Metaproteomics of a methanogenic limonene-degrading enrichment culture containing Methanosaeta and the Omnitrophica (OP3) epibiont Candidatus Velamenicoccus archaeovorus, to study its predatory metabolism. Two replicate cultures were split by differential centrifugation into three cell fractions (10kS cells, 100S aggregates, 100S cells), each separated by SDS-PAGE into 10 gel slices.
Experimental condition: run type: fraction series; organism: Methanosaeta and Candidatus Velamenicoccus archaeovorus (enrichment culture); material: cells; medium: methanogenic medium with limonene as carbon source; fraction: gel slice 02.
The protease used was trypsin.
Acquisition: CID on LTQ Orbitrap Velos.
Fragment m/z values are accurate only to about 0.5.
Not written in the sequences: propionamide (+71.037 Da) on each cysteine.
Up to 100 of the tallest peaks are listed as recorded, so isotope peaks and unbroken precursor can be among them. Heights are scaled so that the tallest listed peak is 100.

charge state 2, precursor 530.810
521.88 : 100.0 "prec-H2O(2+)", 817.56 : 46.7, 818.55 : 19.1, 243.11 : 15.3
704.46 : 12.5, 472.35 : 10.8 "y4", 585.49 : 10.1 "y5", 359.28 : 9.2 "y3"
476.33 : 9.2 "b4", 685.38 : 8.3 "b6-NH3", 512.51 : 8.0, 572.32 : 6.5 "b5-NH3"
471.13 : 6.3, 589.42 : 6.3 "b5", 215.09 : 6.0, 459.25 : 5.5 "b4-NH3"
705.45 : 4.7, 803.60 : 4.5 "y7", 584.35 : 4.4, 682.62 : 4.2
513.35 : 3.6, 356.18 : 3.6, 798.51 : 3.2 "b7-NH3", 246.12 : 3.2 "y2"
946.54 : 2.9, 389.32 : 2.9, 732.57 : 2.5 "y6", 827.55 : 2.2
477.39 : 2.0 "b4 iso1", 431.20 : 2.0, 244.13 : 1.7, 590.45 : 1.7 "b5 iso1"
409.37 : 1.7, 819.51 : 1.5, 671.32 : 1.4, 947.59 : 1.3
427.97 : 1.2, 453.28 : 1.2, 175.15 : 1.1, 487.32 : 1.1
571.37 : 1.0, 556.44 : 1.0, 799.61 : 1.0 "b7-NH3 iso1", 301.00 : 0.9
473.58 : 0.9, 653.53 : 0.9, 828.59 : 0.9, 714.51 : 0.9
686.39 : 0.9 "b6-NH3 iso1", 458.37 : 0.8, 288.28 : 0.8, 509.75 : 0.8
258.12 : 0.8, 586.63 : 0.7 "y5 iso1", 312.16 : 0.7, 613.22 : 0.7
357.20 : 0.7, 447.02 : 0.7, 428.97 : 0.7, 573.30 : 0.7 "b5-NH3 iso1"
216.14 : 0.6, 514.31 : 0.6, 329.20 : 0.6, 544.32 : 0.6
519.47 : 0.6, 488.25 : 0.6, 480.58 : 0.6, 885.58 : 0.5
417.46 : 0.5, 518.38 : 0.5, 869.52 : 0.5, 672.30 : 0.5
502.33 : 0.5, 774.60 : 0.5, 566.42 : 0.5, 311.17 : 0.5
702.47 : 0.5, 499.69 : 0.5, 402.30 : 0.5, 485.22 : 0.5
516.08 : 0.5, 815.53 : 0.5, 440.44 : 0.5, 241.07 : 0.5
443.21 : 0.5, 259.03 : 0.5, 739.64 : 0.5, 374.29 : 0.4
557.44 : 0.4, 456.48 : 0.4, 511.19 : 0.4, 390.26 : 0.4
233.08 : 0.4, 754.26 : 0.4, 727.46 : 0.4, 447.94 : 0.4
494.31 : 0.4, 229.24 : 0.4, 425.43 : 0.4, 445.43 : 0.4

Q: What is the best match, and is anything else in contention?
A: QEAFLLLAR
Confidence: almost certain
Other candidates: none in contention

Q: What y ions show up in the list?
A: y2, y3, y4, y5, y6 and y7.

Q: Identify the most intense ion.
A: At m/z 521.88: prec-H2O(2+), corresponding to the whole peptide after loss of water.

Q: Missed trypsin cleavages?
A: Count: 0.